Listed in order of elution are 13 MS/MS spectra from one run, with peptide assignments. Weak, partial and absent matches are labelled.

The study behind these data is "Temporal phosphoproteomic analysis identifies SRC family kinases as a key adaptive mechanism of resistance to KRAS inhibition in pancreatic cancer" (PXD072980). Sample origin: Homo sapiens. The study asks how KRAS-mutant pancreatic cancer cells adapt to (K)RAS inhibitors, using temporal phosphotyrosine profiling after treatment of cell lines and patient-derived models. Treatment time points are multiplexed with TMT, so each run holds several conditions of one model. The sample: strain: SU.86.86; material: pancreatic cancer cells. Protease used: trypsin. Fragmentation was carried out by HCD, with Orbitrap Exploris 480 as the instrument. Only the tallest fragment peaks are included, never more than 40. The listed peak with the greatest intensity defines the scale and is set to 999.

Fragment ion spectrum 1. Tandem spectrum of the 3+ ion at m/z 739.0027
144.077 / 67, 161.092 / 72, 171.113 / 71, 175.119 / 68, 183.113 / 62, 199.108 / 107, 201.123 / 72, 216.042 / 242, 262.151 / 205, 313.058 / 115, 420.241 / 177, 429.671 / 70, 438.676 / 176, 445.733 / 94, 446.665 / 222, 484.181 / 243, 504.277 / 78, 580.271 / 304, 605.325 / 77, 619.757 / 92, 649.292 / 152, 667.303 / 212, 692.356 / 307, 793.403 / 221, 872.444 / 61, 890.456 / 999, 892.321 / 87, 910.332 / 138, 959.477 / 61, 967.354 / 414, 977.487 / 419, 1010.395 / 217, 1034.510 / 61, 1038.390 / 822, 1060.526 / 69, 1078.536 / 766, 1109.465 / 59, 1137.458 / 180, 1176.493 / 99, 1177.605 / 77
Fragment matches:
175.12: y1
262.15: y2
504.28: y4
605.33: y5
692.36: y6
793.40: y7
890.46: y8
445.73: y8(2+)
977.49: y9
1078.54: y10
1177.61: y11
420.24: b1
580.27: b2
667.30: b3
910.33: b4
967.35: b5
1038.39: b6
1137.46: b7
872.44: y8-H2O
959.48: y9-H2O
1060.53: y10-H2O
649.29: b3-H2O
892.32: b4-H2O
1010.40: a6
1109.47: a7
171.11: internal AV
183.11: internal VT-H2O
199.11: internal PT
201.12: internal VT
216.04: imm Y(ph)
Ranking: {"[TMTpro]-DC[Carbamidomethyl]SY[Phospho]GAVTSPTSTLESR": 0.99}

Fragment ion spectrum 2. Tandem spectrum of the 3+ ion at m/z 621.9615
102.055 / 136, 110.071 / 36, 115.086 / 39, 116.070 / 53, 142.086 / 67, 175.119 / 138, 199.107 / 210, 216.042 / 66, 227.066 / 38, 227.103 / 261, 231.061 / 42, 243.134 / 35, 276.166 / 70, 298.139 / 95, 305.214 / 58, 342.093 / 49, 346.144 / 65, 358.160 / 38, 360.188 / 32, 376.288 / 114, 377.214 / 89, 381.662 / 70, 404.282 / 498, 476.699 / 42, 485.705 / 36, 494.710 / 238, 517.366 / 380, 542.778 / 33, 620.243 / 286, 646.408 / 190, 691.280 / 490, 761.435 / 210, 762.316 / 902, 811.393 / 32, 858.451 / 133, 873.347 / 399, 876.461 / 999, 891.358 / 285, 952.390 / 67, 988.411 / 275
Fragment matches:
175.12: y1
276.17: y2
377.21: y3
620.24: y4
691.28: y5
346.14: y5(2+)
762.32: y6
381.66: y6(2+)
891.36: y7
988.41: y8
494.71: y8(2+)
404.28: b1
517.37: b2
646.41: b3
761.44: b4
876.46: b5
360.19: y3-NH3
873.35: y7-H2O
485.71: y8-H2O(2+)
858.45: b5-H2O
376.29: a1
199.11: internal PE-CO
227.10: internal PE
231.06: internal DD
243.13: internal LE
298.14: internal PEA
358.16: internal LED
102.06: imm E
216.04: imm Y(ph)
305.21: intact tag
Ranking: {"[TMTpro]-VLEDDPEAAY[Phospho]TTR": 0.99}

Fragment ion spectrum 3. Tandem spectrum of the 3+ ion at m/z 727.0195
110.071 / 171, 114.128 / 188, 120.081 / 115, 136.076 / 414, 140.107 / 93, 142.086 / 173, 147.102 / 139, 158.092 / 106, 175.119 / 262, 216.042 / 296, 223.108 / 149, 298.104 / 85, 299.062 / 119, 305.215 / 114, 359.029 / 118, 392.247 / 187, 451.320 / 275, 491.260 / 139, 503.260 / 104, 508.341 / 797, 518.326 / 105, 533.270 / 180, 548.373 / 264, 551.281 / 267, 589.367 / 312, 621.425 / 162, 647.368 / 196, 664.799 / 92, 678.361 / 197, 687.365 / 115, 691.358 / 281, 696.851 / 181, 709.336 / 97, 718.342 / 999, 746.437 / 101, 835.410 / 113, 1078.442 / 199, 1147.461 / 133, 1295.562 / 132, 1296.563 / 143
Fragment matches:
451.32: y1
508.34: y2
621.43: y3
392.25: b1
691.36: b4
835.41: b6
1078.44: b7
1147.46: b8-H2O
136.08: imm Y
216.04: imm Y(ph)
305.22: intact tag
Ranking: {"[TMTpro]-SPSDSGY[Phospho]SYETIGK[TMTpro]": 0.95}

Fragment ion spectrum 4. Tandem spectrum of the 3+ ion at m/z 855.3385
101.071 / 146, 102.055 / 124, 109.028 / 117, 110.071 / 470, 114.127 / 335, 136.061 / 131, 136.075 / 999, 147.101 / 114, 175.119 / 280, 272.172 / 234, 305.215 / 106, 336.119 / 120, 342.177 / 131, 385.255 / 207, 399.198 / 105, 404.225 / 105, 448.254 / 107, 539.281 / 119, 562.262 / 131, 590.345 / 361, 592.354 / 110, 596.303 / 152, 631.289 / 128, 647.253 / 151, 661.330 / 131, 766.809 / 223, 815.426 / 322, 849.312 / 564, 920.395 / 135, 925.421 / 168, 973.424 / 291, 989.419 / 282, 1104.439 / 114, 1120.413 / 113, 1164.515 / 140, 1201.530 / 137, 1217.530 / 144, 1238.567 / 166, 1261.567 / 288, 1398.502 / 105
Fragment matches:
175.12: y1
404.23: y4
647.25: y5
849.31: y7
539.28: b2
596.30: b3
989.42: b6
1217.53: b8
1120.41: y10-CH4SO
1398.50: y12-CH4SO
925.42: b6-CH4SO
336.12: internal GYD
136.08: imm Y
305.22: intact tag
Ranking: {"[TMTpro]-SM[Oxidation]GYDDLDYGM[Oxidation]MSDY[Phospho]GTAR": 0.55, "[TMTpro]-SM[Oxidation]GYDDLDYGMM[Oxidation]SDY[Phospho]GTAR": 0.35}
Localization is not certain.

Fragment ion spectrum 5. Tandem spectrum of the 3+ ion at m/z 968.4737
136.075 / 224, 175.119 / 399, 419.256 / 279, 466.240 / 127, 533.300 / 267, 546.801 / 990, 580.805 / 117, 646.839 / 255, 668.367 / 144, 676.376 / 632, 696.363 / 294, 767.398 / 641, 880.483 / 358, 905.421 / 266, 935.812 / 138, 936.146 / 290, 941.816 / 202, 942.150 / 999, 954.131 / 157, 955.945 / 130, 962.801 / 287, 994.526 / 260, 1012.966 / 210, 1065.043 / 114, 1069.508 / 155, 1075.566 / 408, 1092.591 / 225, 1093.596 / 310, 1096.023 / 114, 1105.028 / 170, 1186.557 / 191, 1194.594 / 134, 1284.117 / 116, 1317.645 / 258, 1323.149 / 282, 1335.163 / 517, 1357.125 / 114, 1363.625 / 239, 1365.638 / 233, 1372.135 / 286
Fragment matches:
175.12: y1
466.24: y3
676.38: y5
1092.59: y8
546.80: y8(2+)
646.84: y10(2+)
419.26: b1
533.30: b2
696.36: b3
767.40: b4
880.48: b5
994.53: b6
1075.57: y8-NH3
668.37: a3
935.81: prec-H3PO4(3+)
962.80: prec-NH3(3+)
136.08: imm Y
936.15: prec-H3PO4(3+)+i
Ranking: {"[TMTpro]-NNYALNTTATY[Phospho]AEPYRPIQYR": 0.50, "[TMTpro]-NNYALNTT[Phospho]ATYAEPYRPIQYR": 0.20, "[TMTpro]-NNYALNT[Phospho]TATYAEPYRPIQYR": 0.15, "[TMTpro]-NNYALNTTAT[Phospho]YAEPYRPIQYR": 0.15}
Localization is not certain.

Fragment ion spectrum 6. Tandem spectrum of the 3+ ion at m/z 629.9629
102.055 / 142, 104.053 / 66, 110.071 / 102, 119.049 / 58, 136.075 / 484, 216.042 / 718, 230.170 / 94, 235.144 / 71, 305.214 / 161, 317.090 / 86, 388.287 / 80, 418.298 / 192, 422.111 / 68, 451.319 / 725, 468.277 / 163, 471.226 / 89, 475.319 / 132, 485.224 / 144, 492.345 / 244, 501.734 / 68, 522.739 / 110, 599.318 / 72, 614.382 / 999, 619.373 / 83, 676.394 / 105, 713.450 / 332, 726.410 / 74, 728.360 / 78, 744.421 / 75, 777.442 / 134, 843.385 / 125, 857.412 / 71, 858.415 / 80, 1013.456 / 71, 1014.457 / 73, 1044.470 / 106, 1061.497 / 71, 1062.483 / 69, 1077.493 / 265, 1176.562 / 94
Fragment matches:
451.32: y1
614.38: y2
857.41: y3
468.28: b1
599.32: b2
728.36: b3
843.39: b4
1013.46: b6-H2O
102.06: imm E
104.05: imm M
136.08: imm Y
216.04: imm Y(ph)
305.21: intact tag
1014.46: b6-H2O+i
Ranking: {"[TMTpro]-YMEDSTY[Phospho]YK[TMTpro]": 0.65, "[TMTpro]-YMEDS[Phospho]TYYK[TMTpro]": 0.20, "[TMTpro]-YMEDST[Phospho]YYK[TMTpro]": 0.15}
Localization is not certain.

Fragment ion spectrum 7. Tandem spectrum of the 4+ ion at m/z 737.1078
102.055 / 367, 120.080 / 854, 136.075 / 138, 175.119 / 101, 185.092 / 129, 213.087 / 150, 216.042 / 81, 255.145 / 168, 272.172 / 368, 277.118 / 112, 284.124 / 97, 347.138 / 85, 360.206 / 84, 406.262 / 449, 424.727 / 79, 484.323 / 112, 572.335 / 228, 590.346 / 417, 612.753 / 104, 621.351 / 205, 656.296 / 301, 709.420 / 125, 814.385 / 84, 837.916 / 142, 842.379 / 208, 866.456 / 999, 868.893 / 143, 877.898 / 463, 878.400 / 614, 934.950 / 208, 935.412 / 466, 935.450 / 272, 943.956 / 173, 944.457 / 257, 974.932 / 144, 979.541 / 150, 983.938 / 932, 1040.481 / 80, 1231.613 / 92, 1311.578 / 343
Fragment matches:
175.12: y1
272.17: y2
484.32: y4
1311.58: y10
656.30: y10(2+)
842.38: y13(2+)
877.90: y14(2+)
935.41: y15(2+)
983.94: y16(2+)
1040.48: y17(2+)
406.26: b1
590.35: b3
866.46: b5
979.54: b6
255.15: y2-NH3
868.89: y14-H2O(2+)
974.93: y16-H2O(2+)
572.34: b3-H2O
185.09: internal PS
213.09: internal PD
277.12: internal FE
284.12: internal PDA
102.06: imm E
120.08: imm F
136.08: imm Y
216.04: imm Y(ph)
878.40: y14(2+)+i
Ranking: {"[TMTpro]-TPSFELPDASERPPTY[Phospho]C[Carbamidomethyl]ELVPR": 0.99}

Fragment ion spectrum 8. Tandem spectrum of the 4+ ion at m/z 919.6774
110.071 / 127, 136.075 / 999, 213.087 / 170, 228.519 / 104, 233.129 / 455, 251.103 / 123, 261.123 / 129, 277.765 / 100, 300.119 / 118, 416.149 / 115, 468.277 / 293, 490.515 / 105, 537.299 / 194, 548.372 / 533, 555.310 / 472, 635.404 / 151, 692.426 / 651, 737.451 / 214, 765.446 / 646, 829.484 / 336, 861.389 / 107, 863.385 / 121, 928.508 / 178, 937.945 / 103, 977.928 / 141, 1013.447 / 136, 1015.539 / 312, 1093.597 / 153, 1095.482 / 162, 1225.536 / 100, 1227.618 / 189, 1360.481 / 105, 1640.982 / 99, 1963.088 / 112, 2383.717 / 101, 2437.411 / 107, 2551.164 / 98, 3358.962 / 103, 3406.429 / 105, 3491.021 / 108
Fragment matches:
548.37: y2
635.40: y3
692.43: y4
829.48: y5
1093.60: y7
977.93: y13(2+)
1013.45: y14(2+)
468.28: b1
555.31: b2
765.45: b4
928.51: b5
1015.54: b6
1227.62: b8
537.30: b2-H2O
737.45: a4
213.09: internal PD
233.13: internal PY-CO
251.10: internal YS
261.12: internal PY
300.12: internal SPD
110.07: imm H
136.08: imm Y
Ranking: {"[TMTpro]-YSPIYSPDPYYASESEY[Phospho]WTYHGSPK[TMTpro]": 0.75, "[TMTpro]-YSPIYSPDPYYASES[Phospho]EYWTYHGSPK[TMTpro]": 0.05, "[TMTpro]-YSPIYSPDPY[Phospho]YASESEYWTYHGSPK[TMTpro]": 0.05}
Localization is not certain.

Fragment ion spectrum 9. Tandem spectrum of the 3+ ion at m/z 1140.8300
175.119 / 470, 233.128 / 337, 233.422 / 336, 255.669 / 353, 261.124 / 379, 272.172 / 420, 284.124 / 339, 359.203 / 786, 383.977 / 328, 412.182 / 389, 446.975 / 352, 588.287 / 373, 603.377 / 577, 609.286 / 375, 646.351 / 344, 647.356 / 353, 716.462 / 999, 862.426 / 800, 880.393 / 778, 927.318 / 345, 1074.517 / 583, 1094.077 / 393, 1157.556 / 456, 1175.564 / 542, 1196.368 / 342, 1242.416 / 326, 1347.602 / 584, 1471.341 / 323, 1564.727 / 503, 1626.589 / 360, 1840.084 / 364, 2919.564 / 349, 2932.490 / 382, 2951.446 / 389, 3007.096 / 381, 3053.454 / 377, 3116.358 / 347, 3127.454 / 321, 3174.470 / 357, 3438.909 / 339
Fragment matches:
175.12: y1
272.17: y2
359.20: y3
646.35: y6
862.43: y8
603.38: b3
716.46: b4
1074.52: b6
1175.56: b7
1564.73: b10
1347.60: y13-H3PO4
1157.56: b7-H2O
233.13: internal PY-CO
261.12: internal PY
284.12: internal PEG
412.18: internal PEGQ
Ranking: {"[TMTpro]-GIQLY[Phospho]DTPYEPEGQSVDS[Phospho]DSESTVSPR": 0.75, "[TMTpro]-GIQLY[Phospho]DTPYEPEGQS[Phospho]VDSDSESTVSPR": 0.10}
Localization is not certain.

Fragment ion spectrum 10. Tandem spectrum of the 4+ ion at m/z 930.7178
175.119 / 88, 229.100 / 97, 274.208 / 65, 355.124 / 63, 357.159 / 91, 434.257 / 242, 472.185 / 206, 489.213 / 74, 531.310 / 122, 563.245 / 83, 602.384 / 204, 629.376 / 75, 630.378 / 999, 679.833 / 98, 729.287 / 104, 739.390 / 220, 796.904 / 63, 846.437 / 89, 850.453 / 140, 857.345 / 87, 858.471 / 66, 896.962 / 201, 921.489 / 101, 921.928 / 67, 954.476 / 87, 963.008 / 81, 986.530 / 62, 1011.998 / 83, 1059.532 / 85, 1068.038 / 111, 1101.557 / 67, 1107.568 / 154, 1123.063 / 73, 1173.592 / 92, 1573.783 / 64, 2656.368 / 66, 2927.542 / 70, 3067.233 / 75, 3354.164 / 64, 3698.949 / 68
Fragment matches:
175.12: y1
739.39: y9(2+)
796.90: y10(2+)
846.44: y11(2+)
896.96: y12(2+)
954.48: y13(2+)
1068.04: y15(2+)
434.26: b1
531.31: b2
630.38: b3
858.47: b5
986.53: b6
1101.56: b7
1059.53: y15-NH3(2+)
602.38: a3
229.10: internal PM
357.16: internal PMQ
472.19: internal PMQD
729.29: internal PMQDQE
Ranking: {"[TMTpro]-EPVPMQDQEQVLNDTVDGK[TMTpro]EIY[Phospho]NTIR": 0.98}

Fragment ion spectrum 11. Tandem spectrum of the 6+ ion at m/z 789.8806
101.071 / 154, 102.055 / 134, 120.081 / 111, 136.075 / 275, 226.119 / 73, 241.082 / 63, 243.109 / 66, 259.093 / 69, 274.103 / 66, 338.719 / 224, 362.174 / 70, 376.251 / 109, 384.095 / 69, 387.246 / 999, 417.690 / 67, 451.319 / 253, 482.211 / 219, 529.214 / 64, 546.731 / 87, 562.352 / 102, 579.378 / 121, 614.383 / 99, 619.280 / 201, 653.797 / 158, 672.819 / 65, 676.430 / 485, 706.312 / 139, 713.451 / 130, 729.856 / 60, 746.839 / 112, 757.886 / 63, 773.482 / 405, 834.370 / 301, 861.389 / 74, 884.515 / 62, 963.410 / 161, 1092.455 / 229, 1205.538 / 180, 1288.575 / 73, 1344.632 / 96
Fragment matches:
451.32: y1
579.38: y2
676.43: y3
338.72: y3(2+)
773.48: y4
387.25: y4(2+)
376.25: b1
619.28: b2
706.31: b3
834.37: b4
963.41: b5
1092.46: b6
1205.54: b7
562.35: y2-NH3
884.52: y5-NH3
1288.58: b8-H2O
226.12: internal QP
241.08: internal EE-H2O
243.11: internal QN
259.09: internal EE
274.10: internal TGD
101.07: imm Q
102.06: imm E
120.08: imm F
136.08: imm Y
Ranking: {"[TMTpro]-AY[Phospho]SQEEITQGFEETGDTLYAPYSTHFQLQNQPPQK[TMTpro]": 0.90}

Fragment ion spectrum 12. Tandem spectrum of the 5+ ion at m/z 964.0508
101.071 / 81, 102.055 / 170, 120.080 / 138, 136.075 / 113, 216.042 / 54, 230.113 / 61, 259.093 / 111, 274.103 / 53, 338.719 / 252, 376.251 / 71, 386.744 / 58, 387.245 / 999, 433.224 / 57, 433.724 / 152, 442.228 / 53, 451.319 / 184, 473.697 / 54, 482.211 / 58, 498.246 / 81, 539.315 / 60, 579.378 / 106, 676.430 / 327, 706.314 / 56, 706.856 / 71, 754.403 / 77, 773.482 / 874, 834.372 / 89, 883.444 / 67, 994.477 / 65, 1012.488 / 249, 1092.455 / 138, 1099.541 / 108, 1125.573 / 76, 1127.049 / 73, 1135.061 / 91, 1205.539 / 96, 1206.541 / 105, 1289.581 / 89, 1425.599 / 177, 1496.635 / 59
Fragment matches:
451.32: y1
579.38: y2
676.43: y3
338.72: y3(2+)
773.48: y4
387.25: y4(2+)
101.07: imm Q
102.06: imm E
120.08: imm F
136.08: imm Y
216.04: imm Y(ph)
Ranking: {"[TMTpro]-FLSTY[Phospho]DGAETLC[Carbamidomethyl]LEDIY[Phospho]TENVLEVWADVGM[Oxidation]AGPPQK[TMTpro]": 0.25, "[TMTpro]-FLSTY[Phospho]DGAET[Phospho]LC[Carbamidomethyl]LEDIYTENVLEVWADVGM[Oxidation]AGPPQK[TMTpro]": 0.10, "[TMTpro]-FLSTY[Phospho]DGAETLC[Carbamidomethyl]LEDIYT[Phospho]ENVLEVWADVGM[Oxidation]AGPPQK[TMTpro]": 0.10, "[TMTpro]-FLST[Phospho]Y[Phospho]DGAETLC[Carbamidomethyl]LEDIYTENVLEVWADVGM[Oxidation]AGPPQK[TMTpro]": 0.05, "other": 0.50}
Localization is not certain.

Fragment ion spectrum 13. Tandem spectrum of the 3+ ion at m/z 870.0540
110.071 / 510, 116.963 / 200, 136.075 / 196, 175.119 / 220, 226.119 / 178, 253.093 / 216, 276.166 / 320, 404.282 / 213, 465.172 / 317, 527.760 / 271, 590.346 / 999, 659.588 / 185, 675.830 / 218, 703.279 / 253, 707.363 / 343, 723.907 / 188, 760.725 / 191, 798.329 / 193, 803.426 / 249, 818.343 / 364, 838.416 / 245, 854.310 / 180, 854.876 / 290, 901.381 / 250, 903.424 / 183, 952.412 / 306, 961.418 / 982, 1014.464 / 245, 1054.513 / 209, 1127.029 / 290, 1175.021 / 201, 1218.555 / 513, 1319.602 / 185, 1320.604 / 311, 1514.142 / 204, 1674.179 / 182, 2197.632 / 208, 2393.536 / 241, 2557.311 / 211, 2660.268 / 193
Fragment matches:
175.12: y1
276.17: y2
818.34: y6
404.28: b1
590.35: b3
1054.51: b7
527.76: b7(2+)
901.38: y7-H3PO4
1014.46: y8-H3PO4
1218.56: y10-H3PO4
1319.60: y11-H3PO4
854.88: y14-H3PO4(2+)
253.09: internal DH
465.17: internal DPDH
703.28: internal PDHDHT
110.07: imm H
136.08: imm Y
Ranking: {"[TMTpro]-VADPDHDHTGFLT[Phospho]EY[Phospho]VATR": 0.95}